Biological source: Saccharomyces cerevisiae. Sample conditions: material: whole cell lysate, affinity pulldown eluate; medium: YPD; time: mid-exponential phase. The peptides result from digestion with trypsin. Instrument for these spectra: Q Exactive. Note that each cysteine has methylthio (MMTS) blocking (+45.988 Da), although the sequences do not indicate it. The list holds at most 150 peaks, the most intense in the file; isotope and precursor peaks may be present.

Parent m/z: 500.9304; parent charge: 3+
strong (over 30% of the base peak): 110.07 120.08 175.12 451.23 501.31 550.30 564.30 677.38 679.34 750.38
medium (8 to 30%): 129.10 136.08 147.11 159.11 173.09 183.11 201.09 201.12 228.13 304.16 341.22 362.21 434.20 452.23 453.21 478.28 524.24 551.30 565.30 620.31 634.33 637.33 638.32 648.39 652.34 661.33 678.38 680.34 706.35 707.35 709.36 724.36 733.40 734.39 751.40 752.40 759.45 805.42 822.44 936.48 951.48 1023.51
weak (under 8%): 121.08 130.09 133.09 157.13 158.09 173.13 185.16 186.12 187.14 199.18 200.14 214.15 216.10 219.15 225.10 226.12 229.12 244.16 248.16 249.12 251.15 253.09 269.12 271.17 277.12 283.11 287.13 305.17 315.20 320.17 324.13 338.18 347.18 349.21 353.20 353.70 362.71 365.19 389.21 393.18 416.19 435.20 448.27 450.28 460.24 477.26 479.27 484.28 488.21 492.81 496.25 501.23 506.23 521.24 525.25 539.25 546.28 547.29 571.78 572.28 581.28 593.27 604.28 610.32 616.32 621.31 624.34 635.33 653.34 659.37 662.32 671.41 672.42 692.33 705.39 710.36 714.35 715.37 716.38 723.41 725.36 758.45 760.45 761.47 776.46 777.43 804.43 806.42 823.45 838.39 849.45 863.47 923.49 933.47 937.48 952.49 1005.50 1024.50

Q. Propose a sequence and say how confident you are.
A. INLHSSVAEVFER
Match probability: 0.99

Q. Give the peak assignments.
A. immonium H at 110.07; immonium F at 120.08; immonium F isotope at 121.08; y1-NH3 at 158.09; int. AE-CO at 173.09; y1 at 175.12; a2 at 200.14; int. AE at 201.09; int. EV-CO at 201.12; int. HS at 225.10; y3^2 at 226.12; b2 at 228.13; int. EV at 229.12; int. FE-CO at 249.12; int. LH at 251.15; int. FE at 277.12; y2-NH3 at 287.13; y2 at 304.16; y2 isotope at 305.17; int. LHS-H2O at 320.17; int. LHS at 338.18; b3 at 341.22; int. NLH at 365.19; y3-NH3 at 434.20; y3 at 451.23; y3 isotope at 452.23; b4 at 478.28; y4 at 550.30; y4 isotope at 551.30; y10-H2O^2 at 571.78; y10-H2O^2 isotope at 572.28; a6 at 624.34; b6-H2O at 634.33; b6-H2O isotope at 635.33; y11^2 at 637.33; b6 at 652.34; b6 isotope at 653.34; y5-H2O at 661.33; y5 at 679.34; y5 isotope at 680.34; b7-H2O at 733.40; y6 at 750.38; b8-H2O at 804.43; b8-NH3 at 805.42; b8-NH3 isotope at 806.42; b8 at 822.44; b8 isotope at 823.45; y7 at 849.45; a9 at 923.49; b9-H2O at 933.47; y8 at 936.48; b9 at 951.48; b9 isotope at 952.49; y9-H2O at 1005.50; y9 at 1023.51

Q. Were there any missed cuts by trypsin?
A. Count: 0.

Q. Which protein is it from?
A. Carboxypeptidase S (CPS1, P27614), residues 419 to 431.

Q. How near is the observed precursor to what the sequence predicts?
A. Computed m/z 500.9317, giving -2.6 ppm error.